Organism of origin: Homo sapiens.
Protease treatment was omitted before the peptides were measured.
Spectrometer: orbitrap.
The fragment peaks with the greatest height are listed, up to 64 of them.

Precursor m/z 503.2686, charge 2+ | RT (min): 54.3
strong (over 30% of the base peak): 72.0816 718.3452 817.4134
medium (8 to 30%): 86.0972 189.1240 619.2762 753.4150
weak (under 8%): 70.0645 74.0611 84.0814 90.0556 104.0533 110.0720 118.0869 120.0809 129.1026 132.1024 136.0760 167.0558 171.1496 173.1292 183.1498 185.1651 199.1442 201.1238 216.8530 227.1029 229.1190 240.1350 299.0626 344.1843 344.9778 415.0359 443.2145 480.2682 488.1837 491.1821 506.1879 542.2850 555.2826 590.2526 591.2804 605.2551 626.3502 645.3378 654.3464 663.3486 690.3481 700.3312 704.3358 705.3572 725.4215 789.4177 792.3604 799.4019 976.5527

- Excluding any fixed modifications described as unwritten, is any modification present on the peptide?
  Yes. Present: oxidation on M2.

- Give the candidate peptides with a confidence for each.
  KM[Oxidation]DDIVVVA
Confidence in the match: 0.99
Next best: none found

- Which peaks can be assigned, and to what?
  72.08 immonium V, 84.08 immonium K-NH3, 86.10 immonium L/I, 90.06 y1, 104.05 immonium M, 171.15 internal VV-CO, 189.12 y2, 199.14 internal VV, 201.12 internal DI-CO, 229.12 internal DI, 443.21 internal DDIV, 488.18 b4-H2O, 491.18 internal M[Oxidation]DDI, 506.19 b4, 591.28 a5, 619.28 b5, 654.35 b6-CH4SO, 690.35 a6, 700.33 b6-H2O, 718.35 b6, 753.42 b7-CH4SO, 789.42 a7, 799.40 b7-H2O, 817.41 b7